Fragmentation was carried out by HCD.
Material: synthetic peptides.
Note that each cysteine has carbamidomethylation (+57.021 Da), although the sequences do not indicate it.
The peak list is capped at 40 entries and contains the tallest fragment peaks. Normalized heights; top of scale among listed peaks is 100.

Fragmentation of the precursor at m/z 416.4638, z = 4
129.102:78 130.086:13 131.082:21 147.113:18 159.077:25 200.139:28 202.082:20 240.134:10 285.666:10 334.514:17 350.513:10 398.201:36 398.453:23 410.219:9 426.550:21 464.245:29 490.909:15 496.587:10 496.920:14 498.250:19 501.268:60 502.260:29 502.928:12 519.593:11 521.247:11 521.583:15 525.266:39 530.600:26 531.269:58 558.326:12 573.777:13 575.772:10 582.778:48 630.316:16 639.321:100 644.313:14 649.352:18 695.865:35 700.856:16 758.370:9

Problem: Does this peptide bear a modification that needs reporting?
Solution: None.

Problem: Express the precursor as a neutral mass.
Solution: Taking the proton mass 1.00728 off the m/z and then multiplying by 4 gives 1661.826 Da.

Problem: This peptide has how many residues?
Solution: It contains 15 residues.

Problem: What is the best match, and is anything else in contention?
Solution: ASNLLDHQRGHTGEK, 0.99

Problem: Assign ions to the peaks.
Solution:
129.102	y1-H2O
130.086	y1-NH3
131.082	a2
147.113	y1
159.077	b2
202.082	SN internal
350.513	y9^3
426.550	y11^3
464.245	y12^3
502.260	y13^3
525.266	y9^2
531.269	y14^3
573.777	y10-H2O^2
582.778	y10^2
630.316	y11-H2O^2
639.321	y11^2
695.865	y12^2

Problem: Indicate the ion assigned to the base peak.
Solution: Peak at m/z 639.321, assigned y11^2: the last 11 residues (LDHQRGHTGEK), charge 2+.

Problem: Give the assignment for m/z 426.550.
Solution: The identity of the m/z 426.550 peak is y11^3: the last 11 residues (LDHQRGHTGEK), charge 3+.